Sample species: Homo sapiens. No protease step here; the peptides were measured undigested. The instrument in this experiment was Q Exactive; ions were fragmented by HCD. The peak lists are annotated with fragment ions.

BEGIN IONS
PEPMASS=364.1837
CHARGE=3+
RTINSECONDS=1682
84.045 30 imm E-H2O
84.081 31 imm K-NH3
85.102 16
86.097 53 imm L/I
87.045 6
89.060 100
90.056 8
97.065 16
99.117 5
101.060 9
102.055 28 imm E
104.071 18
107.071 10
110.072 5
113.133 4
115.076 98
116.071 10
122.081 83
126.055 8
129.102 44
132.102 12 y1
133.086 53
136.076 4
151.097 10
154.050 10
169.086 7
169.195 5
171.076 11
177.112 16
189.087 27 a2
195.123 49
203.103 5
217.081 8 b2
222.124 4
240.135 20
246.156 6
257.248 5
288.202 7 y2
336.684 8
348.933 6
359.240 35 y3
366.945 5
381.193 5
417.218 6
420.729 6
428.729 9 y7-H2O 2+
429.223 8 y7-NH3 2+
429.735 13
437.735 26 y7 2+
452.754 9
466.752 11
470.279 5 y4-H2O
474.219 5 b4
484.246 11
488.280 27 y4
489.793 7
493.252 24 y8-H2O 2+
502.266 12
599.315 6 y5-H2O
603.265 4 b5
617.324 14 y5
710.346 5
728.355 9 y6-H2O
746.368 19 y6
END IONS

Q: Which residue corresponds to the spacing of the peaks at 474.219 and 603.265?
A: The gap equals 129.046 and corresponds to glutamate (E), which has a residue mass of 129.043.

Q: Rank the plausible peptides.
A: SEKEEEARL - 99%

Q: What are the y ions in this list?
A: y1, y2, y3, y4, y5, y6 and y7.

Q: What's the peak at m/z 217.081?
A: Assignment for m/z 217.081: b2, i.e. the first 2 residues (SE), charge 1+.

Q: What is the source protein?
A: Pescadillo homolog (PES1, O00541), residues 488 to 496.